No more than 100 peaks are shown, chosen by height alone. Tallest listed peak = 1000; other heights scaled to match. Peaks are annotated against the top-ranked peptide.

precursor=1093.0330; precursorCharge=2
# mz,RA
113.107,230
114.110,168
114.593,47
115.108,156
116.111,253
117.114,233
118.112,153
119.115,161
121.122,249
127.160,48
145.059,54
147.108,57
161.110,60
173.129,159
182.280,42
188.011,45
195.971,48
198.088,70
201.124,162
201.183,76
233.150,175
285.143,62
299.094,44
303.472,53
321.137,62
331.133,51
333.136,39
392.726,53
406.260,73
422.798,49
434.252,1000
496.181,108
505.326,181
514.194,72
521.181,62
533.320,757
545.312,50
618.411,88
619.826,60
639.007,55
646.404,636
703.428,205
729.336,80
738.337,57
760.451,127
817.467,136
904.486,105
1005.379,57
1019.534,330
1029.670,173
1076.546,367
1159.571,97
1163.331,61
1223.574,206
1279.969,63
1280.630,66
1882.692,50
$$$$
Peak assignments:
y2 +TL: 233.150
b1 +[+304.2054]-E: 434.252
b2 +V: 533.320
b3 +L: 646.404
b4 +G: 703.428
b5 +G: 760.451
b6 +G: 817.467
b7 +S: 904.486
b8 +D: 1019.534
b9 +G: 1076.546
b10 +M[+15.9949]: 1223.574
b11 +G: 1280.630
a1: 406.260
a2: 505.326
a3: 618.411
int GS: 145.059
int TV-CO: 173.129
int TV: 201.124
reporter ion: 113.107
reporter ion: 114.110
reporter ion: 115.108
reporter ion: 116.111
reporter ion: 117.114
reporter ion: 118.112
reporter ion: 119.115
reporter ion: 121.122
Best hit: [+304.2054]-EVLGGGSDGM[+15.9949]GSGDGGTVVTL [0.99]
Modified residues: an iTRAQ 8-plex tag on the N-terminus and oxidation on M10
Calculated monoisotopic mass: 2184.0523 Da
Matched intensity: 77%
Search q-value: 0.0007
Protein match: acetylglutamate kinase (PTTT1_LOCUS5746, A0A8J9S0A4)
Residues: 310-330
Protein's organism: Phaeodactylum tricornutum
Precursor neutral mass: 2184.051 Da

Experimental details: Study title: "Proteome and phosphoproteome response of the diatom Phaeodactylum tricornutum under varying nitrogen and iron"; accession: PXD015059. The sample was sourced from Phaeodactylum tricornutum. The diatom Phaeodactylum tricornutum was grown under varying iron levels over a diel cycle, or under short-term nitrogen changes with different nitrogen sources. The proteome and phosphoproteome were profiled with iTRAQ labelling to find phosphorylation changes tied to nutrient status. The digest was prepared with trypsin. Instrument of acquisition: LTQ Orbitrap Velos.